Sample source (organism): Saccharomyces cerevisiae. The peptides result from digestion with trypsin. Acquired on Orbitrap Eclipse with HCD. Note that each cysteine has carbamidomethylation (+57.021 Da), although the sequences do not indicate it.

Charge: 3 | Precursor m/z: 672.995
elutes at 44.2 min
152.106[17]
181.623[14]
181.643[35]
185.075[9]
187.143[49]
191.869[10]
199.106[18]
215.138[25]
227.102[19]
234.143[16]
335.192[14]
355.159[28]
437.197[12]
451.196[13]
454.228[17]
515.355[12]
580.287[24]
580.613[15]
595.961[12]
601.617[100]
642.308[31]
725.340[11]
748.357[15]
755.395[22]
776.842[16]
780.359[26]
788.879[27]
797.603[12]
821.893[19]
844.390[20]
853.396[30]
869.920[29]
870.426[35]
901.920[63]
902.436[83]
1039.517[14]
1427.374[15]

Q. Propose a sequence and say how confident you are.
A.
1) LTPEQVM[+15.9949]YHFISGYTSK | 99%

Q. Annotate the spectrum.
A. 601.617 -> y15^3; 901.920 -> y15^2; 187.143 -> a2; 870.426 -> y15-CH4SO^2 M+1; 642.308 -> y6; 853.396 -> y14^2; 869.920 -> y15-CH4SO^2; 355.159 -> int(PEQ); 788.879 -> y13^2; 780.359 -> y13-NH3^2; 215.138 -> b2; 755.395 -> y7; 844.390 -> y14-H2O^2; 454.228 -> int(PEQV); 234.143 -> y2; 1039.517 -> y9; 335.192 -> y3